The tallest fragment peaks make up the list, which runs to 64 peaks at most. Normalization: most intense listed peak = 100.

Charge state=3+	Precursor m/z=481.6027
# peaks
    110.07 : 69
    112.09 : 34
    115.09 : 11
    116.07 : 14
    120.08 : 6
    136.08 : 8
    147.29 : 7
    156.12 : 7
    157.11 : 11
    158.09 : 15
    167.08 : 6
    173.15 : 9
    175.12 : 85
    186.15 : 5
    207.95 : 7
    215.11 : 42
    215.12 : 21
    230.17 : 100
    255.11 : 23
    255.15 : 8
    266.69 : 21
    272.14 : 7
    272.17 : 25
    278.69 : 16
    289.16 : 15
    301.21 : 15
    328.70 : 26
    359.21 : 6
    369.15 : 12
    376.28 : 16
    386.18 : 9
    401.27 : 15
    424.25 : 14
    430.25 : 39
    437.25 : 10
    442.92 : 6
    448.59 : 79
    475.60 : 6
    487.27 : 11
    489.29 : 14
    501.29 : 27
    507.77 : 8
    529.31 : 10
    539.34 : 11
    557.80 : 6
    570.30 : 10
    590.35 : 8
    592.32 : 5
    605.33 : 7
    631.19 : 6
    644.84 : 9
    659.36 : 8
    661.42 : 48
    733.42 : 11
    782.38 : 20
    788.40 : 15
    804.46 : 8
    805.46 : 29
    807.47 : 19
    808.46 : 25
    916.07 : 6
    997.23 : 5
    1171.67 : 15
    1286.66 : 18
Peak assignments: 175.12 y1; 266.69 y2^2; 661.42 y3; 437.25 y5^2; 529.31 y7^2; 1171.67 y8; 272.14 b2; 386.18 b3; 570.30 b5; 782.38 b7; 157.11 y1-H2O; 158.09 y1-NH3; 255.11 b2-NH3; 369.15 b3-NH3; 475.60 precursor-H2O^3; 112.09 imm R-NH3; 230.17 cleaved tag
Call: DRNLAPDEK[+229.1629]R (prob. 99%)
Modified residues: a TMT 6/10/11-plex tag on K9
Intensity explained: 37%
Bonds covered: 6 of 9
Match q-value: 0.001
Organism: Homo sapiens
Neutral mass: 1441.786 Da
Order not shown by the fragments: D1-R2, L4-A5, P6-D7

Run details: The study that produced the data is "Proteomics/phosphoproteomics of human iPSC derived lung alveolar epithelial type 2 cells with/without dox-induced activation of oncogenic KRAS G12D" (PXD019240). The sample material stems from Homo sapiens. Experimental condition: strain: iPSC line with NKX2-1 GFP and SFTPC tdTomato reporters; material: iPSC-derived alveolar epithelial type 2 cells; genotype: doxycycline-inducible KRAS G12D in AAVS1; extract: whole proteome; tmt mix: doxycycline vs vehicle. Proteins were proteolysed with trypsin. Instrument for these spectra: Q Exactive HF-X. Note that fragments of known charge are reported as if singly charged.